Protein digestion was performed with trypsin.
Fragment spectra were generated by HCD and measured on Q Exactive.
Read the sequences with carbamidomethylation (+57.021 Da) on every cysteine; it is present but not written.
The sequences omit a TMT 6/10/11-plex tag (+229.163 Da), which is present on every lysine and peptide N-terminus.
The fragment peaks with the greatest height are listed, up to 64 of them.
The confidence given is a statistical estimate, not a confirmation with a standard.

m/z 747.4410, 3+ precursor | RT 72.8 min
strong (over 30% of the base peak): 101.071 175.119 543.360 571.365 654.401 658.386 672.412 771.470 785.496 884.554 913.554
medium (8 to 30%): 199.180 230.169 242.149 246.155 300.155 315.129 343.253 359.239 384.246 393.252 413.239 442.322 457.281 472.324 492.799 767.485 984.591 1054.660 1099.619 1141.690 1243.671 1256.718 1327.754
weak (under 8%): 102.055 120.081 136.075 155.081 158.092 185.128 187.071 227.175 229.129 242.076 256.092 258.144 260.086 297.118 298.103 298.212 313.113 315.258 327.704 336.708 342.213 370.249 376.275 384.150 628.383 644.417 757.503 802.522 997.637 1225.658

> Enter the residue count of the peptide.
It contains 19 residues.

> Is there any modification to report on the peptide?
No modification to report.

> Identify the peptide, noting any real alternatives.
LVETLQADSGLLLDALLAR (confidence 99%)

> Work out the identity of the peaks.
672.41 b4+
543.36 y5+
785.50 b5+
771.47 y7+
658.39 y6+
884.55 y8+
571.37 b3+
654.40 b4-H2O+
175.12 y1+
101.07 immonium Q
913.55 b6+
442.32 b2+
300.16 int LDA
1054.66 y10+
1243.67 b10+
359.24 y3+
246.16 y2+
1141.69 y11+
343.25 b1+
413.24 int LLDA
767.49 b5-H2O+
1256.72 y12+
230.17 tag ion
472.32 y4+
1327.75 y13+
984.59 b7+
315.13 int QAD
1099.62 b8+
199.18 int LL-CO
242.15 int LQ
997.64 y9+
757.50 a5+
644.42 a4+
1225.66 b10-H2O+
187.07 int AD
227.18 int LL
342.21 y3-NH3+
185.13 int AL
229.13 y2-NH3+
242.08 int DSG-H2O
258.14 int SGL
315.26 a1+
158.09 y1-NH3+
102.06 immonium E
260.09 int DSG
298.21 int ALL

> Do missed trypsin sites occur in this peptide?
None were missed.

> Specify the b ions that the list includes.
b1, b2, b3, b4, b5, b6, b7, b8 and b10.